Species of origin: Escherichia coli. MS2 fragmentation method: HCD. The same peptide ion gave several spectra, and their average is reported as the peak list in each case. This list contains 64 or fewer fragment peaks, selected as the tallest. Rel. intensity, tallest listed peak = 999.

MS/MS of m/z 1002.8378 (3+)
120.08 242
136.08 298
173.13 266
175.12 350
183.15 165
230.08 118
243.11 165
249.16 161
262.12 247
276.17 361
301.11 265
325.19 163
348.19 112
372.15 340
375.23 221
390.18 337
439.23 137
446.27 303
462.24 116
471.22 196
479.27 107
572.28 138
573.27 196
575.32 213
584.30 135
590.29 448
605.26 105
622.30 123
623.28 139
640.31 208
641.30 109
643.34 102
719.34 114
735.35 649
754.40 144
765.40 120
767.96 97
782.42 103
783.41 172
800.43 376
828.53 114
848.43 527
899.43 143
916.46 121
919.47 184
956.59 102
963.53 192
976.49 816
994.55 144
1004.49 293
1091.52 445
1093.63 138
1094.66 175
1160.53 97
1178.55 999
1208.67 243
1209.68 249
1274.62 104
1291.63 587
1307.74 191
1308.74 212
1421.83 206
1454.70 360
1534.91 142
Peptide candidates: {"TVFNQPIPLNNSNLYLSDGALC[+57.0215]EAVTR": 0.99}
Bonds covered: 17 of 26
Ions assigned:
- y1, 175.12
- y2, 276.17
- y3, 375.23
- y4, 446.27
- y5, 575.32
- y6, 735.35
- y7, 848.43
- y8, 919.47
- y9, 976.49
- y10, 1091.52
- y11, 1178.55
- y12, 1291.63
- y13, 1454.70
- b3, 348.19
- b4, 462.24
- b5, 590.29
- b7, 800.43
- y11-H2O, 1160.53
- y13-NH3++, 719.34
- b5-H2O, 572.28
- b5-NH3, 573.27
- b7-H2O, 782.42
- b7-NH3, 783.41
- a2, 173.13
- int NQ, 243.11
- int FN, 262.12
- int PLN, 325.19
- int FNQ, 390.18
- int PLNN, 439.23
- int PLNNSN, 640.31
- immonium F, 120.08
- immonium Y, 136.08
- int PLNNSN iso1, 641.30